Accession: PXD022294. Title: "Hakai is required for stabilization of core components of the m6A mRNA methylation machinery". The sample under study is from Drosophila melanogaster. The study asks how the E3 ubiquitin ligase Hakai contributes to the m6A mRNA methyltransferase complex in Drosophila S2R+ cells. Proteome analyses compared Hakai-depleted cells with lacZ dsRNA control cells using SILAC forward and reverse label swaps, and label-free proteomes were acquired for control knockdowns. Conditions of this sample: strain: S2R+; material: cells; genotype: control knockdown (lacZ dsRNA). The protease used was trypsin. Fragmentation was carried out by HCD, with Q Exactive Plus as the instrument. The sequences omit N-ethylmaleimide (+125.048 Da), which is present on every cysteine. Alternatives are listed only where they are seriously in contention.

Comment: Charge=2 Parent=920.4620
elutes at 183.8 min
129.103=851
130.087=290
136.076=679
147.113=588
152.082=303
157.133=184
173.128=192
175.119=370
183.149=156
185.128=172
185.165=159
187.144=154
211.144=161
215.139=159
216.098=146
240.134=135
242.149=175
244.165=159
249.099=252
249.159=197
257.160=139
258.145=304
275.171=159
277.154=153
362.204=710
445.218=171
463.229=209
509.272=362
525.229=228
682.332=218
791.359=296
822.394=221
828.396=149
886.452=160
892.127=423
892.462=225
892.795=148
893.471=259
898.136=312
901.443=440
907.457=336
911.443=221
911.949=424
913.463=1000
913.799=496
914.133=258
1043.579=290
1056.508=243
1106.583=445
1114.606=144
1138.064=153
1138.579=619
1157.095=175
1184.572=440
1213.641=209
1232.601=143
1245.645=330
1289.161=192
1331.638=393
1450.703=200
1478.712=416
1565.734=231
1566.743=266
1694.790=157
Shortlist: {"LAFFEREYQFFSQK": "90%"}
Mods: none; Calculated mass: 1838.8992 Da; Precursor error: +5.6 ppm; Intensity explained: 41%; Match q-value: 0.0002; Observed mass: 1838.909 Da; Residues whose order the peaks leave open: L1-A2, F3-E5, R6-Y8
What each peak is:
147.113 → y1
275.171 → y2
362.204 → y3
509.272 → y4
1232.601 → y9
828.396 → y12²⁺
185.128 → b2
1056.508 → b8
1184.572 → b9
1331.638 → b10
1478.712 → b11
1565.734 → b12
129.103 → y1-H2O
130.087 → y1-NH3
257.160 → y2-H2O
258.145 → y2-NH3
157.133 → a2
1450.703 → a11
911.443 → prec-H2O²⁺
911.949 → prec-NH3²⁺
136.076 → immonium Y
1566.743 → b12 iso1